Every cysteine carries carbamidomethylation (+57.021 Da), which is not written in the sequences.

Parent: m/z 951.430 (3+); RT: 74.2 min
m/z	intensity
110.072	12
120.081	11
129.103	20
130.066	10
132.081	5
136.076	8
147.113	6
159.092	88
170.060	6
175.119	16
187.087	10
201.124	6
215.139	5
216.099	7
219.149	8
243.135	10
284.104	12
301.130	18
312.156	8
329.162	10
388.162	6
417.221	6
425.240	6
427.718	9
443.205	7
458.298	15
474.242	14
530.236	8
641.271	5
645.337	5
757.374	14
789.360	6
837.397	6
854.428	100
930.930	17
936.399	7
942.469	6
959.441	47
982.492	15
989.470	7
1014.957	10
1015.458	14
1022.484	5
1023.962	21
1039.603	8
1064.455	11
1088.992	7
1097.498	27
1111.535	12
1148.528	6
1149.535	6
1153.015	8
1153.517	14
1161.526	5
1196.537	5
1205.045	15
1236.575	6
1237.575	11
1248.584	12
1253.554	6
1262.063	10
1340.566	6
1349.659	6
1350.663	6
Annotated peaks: y1 +R 175.12; y4 +GGQ 417.22; y5 +G 474.24; y7 +PW 757.37; y8 +P 854.43; y8^2+ 427.72; y9 +Q 982.49; y10 +E 1111.54; y11 +H 1248.58; y14^2+ +NSQ 789.36; y16^2+ +PW 930.93; y17^2+ +G 959.44; y18^2+ +E 1023.96; y19^2+ +F 1097.50; y20^2+ +Q 1161.53; y21^2+ +S 1205.05; y22^2+ +N 1262.06; b3 +AAW 329.16; b4 +N 443.21; b5 +S 530.24; y8-NH3 837.40; y18-H2O^2+ 1014.96; y18-NH3^2+ 1015.46; y19-NH3^2+ 1088.99; y20-NH3^2+ 1153.02; y21-NH3^2+ 1196.54; y22-NH3^2+ 1253.55; b6-NH3 641.27; int(SQ) 216.10; int(WN) 301.13; int(WNS) 388.16; imm H 110.07; imm F 120.08; imm W 159.09; y20-NH3^2+ 13C 1153.52
Assignment: AAWNSQFEGPWNSQHEQPPWGGGQR isolated at M+1
Certainty: 90%
Formula: C127H171N39O38 | Calculated monoisotopic mass: 2850.2647 Da | Explained intensity: 72% | Backbone bonds with an ion: 16 of 24 | Organism: Homo sapiens | Order not fixed by the main ion series: A1-W3, P10-W11, N12-Q14, P19-W20, G22-Q24

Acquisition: The sample comes from Homo sapiens. Sample details: material: bladder tissue; method: LC-MS/MS, Q Exactive HF. Acquired with HCD fragmentation.